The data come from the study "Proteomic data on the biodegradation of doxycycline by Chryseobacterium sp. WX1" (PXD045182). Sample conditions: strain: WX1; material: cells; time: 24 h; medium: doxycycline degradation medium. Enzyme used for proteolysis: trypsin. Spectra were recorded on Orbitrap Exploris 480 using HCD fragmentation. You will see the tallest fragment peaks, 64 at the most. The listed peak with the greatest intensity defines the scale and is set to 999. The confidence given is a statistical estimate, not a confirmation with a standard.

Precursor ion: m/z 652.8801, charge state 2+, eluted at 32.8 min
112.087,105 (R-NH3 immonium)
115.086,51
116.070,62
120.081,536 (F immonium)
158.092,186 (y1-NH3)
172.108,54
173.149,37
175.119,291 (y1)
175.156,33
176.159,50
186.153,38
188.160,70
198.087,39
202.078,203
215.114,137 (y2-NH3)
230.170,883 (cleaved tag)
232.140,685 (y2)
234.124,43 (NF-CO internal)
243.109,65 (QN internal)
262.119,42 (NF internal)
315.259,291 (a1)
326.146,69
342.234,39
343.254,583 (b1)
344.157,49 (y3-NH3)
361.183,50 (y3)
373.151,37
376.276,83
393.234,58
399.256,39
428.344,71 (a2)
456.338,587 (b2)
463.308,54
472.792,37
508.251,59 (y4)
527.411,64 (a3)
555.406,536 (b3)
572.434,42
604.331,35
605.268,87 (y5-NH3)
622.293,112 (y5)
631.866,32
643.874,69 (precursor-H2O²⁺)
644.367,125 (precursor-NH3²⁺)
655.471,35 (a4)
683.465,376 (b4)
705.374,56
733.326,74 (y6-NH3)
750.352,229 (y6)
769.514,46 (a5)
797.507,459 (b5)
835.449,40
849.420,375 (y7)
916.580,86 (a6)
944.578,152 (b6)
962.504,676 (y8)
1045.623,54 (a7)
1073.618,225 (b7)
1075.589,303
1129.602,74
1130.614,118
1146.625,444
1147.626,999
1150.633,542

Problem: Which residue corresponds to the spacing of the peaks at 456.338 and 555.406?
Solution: Observed 99.068, residue mass 99.068, matched to valine (V).

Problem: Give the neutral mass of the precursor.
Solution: Result 1303.746 Da; calc: (m/z − 1.00728) × 2.

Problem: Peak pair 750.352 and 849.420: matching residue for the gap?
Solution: The distance between the peaks is 99.068, which fits the residue mass of valine (V), 99.068.

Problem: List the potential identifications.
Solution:
  [+229.1629]-LLVQNFEGR, almost certain